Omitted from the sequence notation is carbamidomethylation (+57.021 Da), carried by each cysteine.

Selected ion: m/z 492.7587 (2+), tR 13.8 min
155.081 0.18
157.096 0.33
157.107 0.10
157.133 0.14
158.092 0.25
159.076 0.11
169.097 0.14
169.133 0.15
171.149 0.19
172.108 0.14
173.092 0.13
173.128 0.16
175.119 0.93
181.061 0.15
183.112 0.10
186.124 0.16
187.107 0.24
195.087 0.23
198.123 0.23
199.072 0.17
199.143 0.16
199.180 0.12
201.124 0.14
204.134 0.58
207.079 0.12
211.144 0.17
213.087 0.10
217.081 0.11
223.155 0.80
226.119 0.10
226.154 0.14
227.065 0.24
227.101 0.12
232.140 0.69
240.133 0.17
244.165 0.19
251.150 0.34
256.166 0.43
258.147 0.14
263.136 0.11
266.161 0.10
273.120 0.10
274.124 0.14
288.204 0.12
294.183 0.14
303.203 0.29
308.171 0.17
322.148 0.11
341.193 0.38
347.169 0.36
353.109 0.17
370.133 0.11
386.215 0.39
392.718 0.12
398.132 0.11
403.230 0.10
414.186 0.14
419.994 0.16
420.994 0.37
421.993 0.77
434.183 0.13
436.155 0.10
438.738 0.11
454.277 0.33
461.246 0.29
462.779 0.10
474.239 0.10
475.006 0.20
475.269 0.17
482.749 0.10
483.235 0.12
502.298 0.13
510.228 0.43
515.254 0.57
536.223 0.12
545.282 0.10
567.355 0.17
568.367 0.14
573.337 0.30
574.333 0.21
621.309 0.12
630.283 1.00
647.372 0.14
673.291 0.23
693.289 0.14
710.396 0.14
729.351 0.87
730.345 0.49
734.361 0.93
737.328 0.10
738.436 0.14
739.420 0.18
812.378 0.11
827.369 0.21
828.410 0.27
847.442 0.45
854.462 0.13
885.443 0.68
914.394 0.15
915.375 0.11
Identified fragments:
* 157.096 = b2
* 157.107 = y1-H2O
* 158.092 = y1-NH3
* 175.119 = y1
* 256.166 = b3
* 386.215 = y3
* 515.254 = y4
* 630.283 = y5
* 729.351 = y6
* 885.443 = y8
Call: VGVVDEPNR, high, 99%
PTMs: none; Molecular formula: C41H69N13O15; Precursor error: -0.8 ppm; Backbone bonds with an ion: 7 of 8; Neutral mass: 983.503 Da; Order not fixed by the main ion series: P7-N8

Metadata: Sample origin: Nicotiana benthamiana. Experimental condition: material: leaf; treatment: biotin labelling; time: 30 min; extract: streptavidin enrichment of biotinylated proteins. Digestion was done with trypsin. Measured on Q Exactive (HCD).